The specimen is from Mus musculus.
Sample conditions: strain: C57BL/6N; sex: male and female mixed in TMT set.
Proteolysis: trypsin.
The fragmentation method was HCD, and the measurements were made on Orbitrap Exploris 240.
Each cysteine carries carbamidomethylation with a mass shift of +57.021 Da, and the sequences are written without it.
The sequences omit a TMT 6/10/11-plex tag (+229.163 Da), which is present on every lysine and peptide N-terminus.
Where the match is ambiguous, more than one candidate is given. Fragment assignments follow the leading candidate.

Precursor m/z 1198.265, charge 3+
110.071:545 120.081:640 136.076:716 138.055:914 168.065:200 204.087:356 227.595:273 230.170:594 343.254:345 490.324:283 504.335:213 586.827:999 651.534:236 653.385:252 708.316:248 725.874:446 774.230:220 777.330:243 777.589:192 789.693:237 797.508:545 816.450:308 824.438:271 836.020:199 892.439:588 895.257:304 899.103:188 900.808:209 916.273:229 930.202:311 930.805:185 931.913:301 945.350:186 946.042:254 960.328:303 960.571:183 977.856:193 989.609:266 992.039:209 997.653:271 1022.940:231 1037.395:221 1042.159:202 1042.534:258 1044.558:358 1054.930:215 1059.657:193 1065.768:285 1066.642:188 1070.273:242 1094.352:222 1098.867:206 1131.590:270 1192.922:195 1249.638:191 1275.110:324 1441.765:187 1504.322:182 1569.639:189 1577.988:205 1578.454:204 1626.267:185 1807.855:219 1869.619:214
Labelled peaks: 586.827 (y10(2+)); 725.874 (y12(2+)); 892.439 (y15(2+)); 1275.110 (y22(2+)); 343.254 (b1); 490.324 (b2); 653.385 (b3); 816.450 (b4); 1044.558 (b6); 1131.590 (b7); 1042.534 (y9-NH3); 120.081 (imm. F); 136.076 (imm. Y); 230.170 (whole tag)
Suggested sequence: IFYYIDSLSYTVDAFDYDLQTGQISNRR
Probability correct: 0.90
Modified residues: only the fixed ones; Chemical formula: C161[13C]4H243N38[15N]O51; Bonds covered: 9 of 27; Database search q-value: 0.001; Protein's organism: Mus musculus; Residues the ladder does not order: I5-D6, L8-D13, A14-D16, Y17-D18, L19-R28